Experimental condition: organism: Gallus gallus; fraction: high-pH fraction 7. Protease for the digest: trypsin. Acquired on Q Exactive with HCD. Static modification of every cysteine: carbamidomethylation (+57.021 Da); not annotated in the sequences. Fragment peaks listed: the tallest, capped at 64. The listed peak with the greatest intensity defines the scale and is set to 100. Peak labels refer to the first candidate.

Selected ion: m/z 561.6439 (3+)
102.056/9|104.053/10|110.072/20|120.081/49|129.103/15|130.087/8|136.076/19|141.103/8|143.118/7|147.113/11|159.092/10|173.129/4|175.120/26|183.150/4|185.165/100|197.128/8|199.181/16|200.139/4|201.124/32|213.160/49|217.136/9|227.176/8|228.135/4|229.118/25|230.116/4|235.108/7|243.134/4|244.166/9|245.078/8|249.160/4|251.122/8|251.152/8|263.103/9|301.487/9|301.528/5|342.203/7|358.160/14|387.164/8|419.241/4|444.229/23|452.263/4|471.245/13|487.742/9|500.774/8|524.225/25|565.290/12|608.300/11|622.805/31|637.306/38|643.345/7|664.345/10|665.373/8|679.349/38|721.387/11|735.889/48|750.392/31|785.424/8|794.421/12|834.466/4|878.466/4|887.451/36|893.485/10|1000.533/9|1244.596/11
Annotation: 175.120: y1 +R | 387.164: y3 +DD(-h2o) | 524.225: y4 +H | 637.306: y5 +L | 750.392: y6 +L | 887.451: y7 +H | 444.229: y7++ | 1000.533: y8 +I | 500.774: y8++ | 565.290: y9++ +E | 1244.596: y10 +D | 622.805: y10++ | 679.349: y11++ +L | 735.889: y12++ +I | 785.424: y13++ +V | 213.160: b2 +LV | 185.165: a2 | 199.181: internal IL-CO | 201.124: internal LD-CO | 227.176: internal IL | 229.118: internal LD | 243.134: internal EI | 245.078: internal DE | 251.152: internal IH | 342.203: internal ILD | 358.160: internal LDE | 471.245: internal ILDE | 102.056: imm E | 110.072: imm H
Top candidate: LVILDEIHLLHDD(-h2o)R
Posterior probability: 45%
Next best: LVILDEIHLLHD(-h2o)DR (45%)